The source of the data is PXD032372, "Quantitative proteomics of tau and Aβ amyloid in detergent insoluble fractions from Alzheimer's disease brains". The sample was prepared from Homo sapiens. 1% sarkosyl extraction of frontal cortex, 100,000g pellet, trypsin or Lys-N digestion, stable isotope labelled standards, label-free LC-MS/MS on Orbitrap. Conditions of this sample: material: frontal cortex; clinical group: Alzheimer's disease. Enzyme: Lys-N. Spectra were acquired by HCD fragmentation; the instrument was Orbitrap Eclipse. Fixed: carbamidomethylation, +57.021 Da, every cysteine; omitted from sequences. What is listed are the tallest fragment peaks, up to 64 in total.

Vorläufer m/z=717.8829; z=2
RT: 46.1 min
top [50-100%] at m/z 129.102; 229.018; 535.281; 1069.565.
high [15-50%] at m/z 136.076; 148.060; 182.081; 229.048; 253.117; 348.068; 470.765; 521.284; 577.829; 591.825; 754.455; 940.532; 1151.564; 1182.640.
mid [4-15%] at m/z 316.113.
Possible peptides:
1. KRQVLEGEEIAY 0.90
Modifications: none; Calculated monoisotopic mass: 1433.7514 Da; Precursor mass error: -0.1 ppm; Protein: Lamin-B2 (LMNB2, Q03252); Organism: Homo sapiens; Measured neutral mass: 1433.751 Da; Order taken from the database: K1-E6, G7-E8
Marked peaks: Y immonium 136.076 | y1 182.081 | y2 253.117 | int EGE 316.113 | b8^2 470.765 | b9^2 535.281 | b10^2 591.825 | b6 754.455 | b8 940.532 | b9 1069.565 | b10 1182.640